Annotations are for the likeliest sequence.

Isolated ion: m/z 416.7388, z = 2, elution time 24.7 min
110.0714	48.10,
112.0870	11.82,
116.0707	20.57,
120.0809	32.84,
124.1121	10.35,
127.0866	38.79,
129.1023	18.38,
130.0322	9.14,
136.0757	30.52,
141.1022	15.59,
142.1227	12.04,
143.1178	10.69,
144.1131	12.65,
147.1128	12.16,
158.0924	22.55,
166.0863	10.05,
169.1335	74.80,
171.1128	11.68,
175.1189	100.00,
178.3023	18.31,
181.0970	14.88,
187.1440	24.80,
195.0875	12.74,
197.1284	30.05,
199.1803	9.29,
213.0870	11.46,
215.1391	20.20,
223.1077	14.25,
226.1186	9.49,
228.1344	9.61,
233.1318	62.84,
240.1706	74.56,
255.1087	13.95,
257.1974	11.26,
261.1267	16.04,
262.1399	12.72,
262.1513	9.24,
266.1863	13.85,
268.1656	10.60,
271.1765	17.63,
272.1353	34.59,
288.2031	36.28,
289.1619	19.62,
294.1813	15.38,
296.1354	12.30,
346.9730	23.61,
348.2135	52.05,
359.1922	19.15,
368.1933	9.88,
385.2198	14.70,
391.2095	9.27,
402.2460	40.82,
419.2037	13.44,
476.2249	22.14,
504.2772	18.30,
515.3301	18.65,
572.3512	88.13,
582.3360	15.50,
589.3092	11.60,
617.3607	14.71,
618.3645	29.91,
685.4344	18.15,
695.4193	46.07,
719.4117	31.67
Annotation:
ion	m/z
y1 +R	175.1189
y2 +N	289.1619
y3 +L	402.2460
y4 +I	515.3301
y5 +G	572.3512
y6 +L	685.4344
b2 +M(ox)L	261.1267
y1-NH3	158.0924
y2-NH3	272.1353
y3-NH3	385.2198
b2-CH4SO	197.1284
a2	233.1318
imm R-NH3	112.0870
Peptide: M(ox)LGILNR
Estimated confidence: confident, 99%
Mods: oxidation on M1; Error: -0.7 ppm; Share of listed intensity explained: 31%; Bond coverage: 6 of 6; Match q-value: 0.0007; Species: Scylla paramamosain; Precursor neutral mass: 831.463 Da

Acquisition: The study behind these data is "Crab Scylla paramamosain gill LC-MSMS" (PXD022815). organism=Scylla paramamosain. Proteolytic enzyme: trypsin. For these measurements the instrument was Orbitrap Fusion Lumos and fragmentation was done by HCD.